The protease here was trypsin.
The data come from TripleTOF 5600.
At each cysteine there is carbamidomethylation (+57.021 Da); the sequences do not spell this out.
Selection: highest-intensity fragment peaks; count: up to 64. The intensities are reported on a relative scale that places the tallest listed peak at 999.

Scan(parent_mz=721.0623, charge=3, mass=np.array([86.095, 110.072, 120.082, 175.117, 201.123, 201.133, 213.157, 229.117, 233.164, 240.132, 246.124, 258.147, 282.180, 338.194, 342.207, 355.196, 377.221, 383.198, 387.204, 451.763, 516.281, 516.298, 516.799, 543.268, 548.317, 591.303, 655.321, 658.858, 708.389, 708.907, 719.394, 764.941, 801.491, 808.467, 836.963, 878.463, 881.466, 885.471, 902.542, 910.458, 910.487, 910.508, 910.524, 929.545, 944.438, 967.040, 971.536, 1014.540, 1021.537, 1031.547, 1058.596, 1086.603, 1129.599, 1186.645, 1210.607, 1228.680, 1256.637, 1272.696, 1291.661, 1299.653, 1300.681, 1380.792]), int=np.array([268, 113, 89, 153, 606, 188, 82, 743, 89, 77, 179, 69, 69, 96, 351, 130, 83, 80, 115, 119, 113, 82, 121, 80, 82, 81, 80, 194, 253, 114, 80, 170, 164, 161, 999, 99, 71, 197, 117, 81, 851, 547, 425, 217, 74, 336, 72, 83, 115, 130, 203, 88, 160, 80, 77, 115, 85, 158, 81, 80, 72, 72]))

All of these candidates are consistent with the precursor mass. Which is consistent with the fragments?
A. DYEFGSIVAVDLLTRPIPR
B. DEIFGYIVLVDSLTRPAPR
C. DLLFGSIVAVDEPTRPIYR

C
Matched b and y fragment ions: 1 for A, 1 for B and 13 for C.

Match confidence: firm, 99%
Annotated peaks:
* 175.117 = y_1+
* 548.317 = y_4+
* 451.763 = y_7++
* 1031.547 = y_8+
* 516.281 = y_8++
* 658.858 = y_11++
* 708.389 = y_12++
* 764.941 = y_13++
* 836.963 = y_15++
* 910.487 = y_16++
* 967.040 = y_17++
* 229.117 = b_2+
* 342.207 = b_3+
* 1014.540 = y_8-NH3+
* 1299.653 = y_11-NH3+
* 201.123 = a_2+
* 213.157 = internal IV
* 240.132 = internal GSI-H2O
* 258.147 = internal GSI
* 86.095 = imm(L/I)
* 120.082 = imm(F)